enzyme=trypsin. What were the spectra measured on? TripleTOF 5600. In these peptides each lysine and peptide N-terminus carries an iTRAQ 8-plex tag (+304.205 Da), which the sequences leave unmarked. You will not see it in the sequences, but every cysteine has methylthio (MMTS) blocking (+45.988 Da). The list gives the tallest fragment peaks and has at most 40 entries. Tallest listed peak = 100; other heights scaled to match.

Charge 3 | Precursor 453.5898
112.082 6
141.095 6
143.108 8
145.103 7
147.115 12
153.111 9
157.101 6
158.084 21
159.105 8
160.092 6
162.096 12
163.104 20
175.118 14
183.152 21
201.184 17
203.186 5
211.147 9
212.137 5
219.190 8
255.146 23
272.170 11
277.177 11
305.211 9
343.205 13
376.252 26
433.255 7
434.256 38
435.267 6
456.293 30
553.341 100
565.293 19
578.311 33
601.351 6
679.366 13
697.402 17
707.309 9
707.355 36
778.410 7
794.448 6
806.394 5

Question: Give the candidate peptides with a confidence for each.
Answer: ASDEVPLAPR 0.99

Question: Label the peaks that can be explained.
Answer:
175.118: y1
272.170: y2
343.205: y3
456.293: y4
553.341: y5
277.177: y5++
376.252: b1
578.311: b3
707.355: b4
255.146: y2-NH3
305.211: tag ion